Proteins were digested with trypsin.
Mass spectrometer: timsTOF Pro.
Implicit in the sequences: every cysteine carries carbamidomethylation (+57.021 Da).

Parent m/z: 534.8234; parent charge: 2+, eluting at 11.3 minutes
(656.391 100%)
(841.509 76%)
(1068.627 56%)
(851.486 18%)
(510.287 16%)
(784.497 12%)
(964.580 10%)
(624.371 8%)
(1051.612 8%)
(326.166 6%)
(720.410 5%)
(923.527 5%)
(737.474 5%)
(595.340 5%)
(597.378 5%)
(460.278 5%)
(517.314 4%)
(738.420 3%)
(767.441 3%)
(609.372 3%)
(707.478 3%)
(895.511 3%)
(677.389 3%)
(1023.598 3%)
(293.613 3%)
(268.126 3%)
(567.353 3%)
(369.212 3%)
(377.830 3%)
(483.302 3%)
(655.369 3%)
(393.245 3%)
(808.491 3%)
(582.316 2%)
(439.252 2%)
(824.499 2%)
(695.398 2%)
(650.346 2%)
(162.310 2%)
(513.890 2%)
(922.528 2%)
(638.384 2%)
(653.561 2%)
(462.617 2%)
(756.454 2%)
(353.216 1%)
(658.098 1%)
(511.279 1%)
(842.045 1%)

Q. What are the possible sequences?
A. NLGKPVEIAK - almost certain

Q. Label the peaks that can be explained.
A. 460.278 y(4), 656.391 y(6), 784.497 y(7), 841.509 y(8), 609.372 b(6), 738.420 b(7), 851.486 b(8), 922.528 b(9), 638.384 y(6)-H2O, 824.499 y(8)-NH3, 268.126 b(3)-NH3, 720.410 b(7)-H2O, 439.252 internal PVEI, 510.287 internal PVEIA

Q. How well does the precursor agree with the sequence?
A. The theoretical value, m/z 534.8242, yields a relative error of -1.5 ppm.

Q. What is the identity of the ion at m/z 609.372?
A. Assignment for m/z 609.372: b(6), i.e. the first 6 residues (NLGKPV), charge 1+.

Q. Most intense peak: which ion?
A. It is y(6) at m/z 656.391: the last 6 residues (PVEIAK), charge 1+.